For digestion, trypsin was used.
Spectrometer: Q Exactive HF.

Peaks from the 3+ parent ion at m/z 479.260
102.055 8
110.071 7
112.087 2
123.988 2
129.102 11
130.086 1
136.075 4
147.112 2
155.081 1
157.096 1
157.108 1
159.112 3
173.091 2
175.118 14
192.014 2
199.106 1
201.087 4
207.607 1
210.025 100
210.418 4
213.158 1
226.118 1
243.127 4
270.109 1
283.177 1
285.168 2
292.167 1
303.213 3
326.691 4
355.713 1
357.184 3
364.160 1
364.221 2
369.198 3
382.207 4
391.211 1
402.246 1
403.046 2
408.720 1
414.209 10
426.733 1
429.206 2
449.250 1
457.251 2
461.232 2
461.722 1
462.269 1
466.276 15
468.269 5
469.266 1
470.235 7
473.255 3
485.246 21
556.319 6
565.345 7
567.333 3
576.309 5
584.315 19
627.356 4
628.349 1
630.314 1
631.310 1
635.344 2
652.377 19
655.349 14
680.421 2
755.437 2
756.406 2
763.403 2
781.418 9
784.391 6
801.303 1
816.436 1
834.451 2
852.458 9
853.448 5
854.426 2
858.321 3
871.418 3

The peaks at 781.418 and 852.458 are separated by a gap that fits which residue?
Gap: 71.040 | Match: alanine (A) | Residue mass: 71.037

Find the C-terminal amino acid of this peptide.
Arginine, written R.

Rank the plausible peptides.
RQEAVAESVYKR
Conf.: secure

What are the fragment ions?
imm. E 102.06, imm. R-17 112.09, imm. Y 136.08, y1-18 157.11, internal-EA-28 173.09, y1 175.12, internal-EA 201.09, b3^2 207.61, b4^2 243.13, y4^2 283.18, b2 285.17, internal-YK 292.17, y2 303.21, y5^2 326.69, y6-18^2 382.21, y6^2 391.21, b3 414.21, y7^2 426.73, y3-17 449.25, a4 457.25, y3 466.28, p-18^3 473.26, b4 485.25, a5 556.32, y4 565.35, y10^2 576.31, b5 584.32, a6 627.36, y5-17 635.34, y5 652.38, b6 655.35, y6-18 763.40, y6 781.42, b7 784.39, y7-18 834.45, y7 852.46, b8 871.42

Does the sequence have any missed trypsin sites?
2 altogether: after R1 and K11.

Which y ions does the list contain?
y1, y2, y3, y4, y5, y6, y7 and y10.